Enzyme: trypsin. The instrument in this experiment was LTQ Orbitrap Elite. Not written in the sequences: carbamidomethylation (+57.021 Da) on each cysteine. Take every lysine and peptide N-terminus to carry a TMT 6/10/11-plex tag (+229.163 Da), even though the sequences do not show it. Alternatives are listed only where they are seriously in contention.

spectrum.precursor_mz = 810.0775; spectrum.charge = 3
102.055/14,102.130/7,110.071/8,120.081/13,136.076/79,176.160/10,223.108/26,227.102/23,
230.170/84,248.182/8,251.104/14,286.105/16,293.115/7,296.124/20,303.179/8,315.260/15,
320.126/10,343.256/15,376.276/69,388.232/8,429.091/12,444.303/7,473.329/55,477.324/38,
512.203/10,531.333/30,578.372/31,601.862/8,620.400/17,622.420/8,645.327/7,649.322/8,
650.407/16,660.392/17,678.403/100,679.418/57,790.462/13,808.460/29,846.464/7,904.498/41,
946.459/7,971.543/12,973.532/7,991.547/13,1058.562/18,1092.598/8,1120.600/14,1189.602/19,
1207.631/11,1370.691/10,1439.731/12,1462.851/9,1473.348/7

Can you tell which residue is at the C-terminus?
That is lysine (K).

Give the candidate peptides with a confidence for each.
ITSFPESESYSYETTTK (prob. 0.99)

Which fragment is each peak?
376.28 is y1+ | 477.32 is y2+ | 578.37 is y3+ | 679.42 is y4+ | 808.46 is y5+ | 971.54 is y6+ | 1058.56 is y7+ | 343.26 is b1+ | 444.30 is b2+ | 531.33 is b3+ | 678.40 is b4+ | 904.50 is b6+ | 991.55 is b7+ | 1370.69 is b10+ | 790.46 is y5-H2O+ | 660.39 is b4-H2O+ | 973.53 is b7-H2O+ | 1189.60 is b9-H2O+ | 315.26 is a1+ | 650.41 is a4+ | 223.11 is internal SY-CO | 227.10 is internal PE | 251.10 is internal SY | 293.12 is internal YE | 102.06 is Imm-E | 120.08 is Imm-F | 136.08 is Imm-Y | 230.17 is intact tag

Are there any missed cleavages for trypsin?
None.

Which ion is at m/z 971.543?
You are looking at y6+ at m/z 971.543, which corresponds to the last 6 residues (YETTTK), charge 1+.

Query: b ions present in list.
b1, b2, b3, b4, b6, b7 and b10.

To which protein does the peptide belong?
Microtubule-associated protein 1B (Map1b, P15205), residues 2007 to 2023.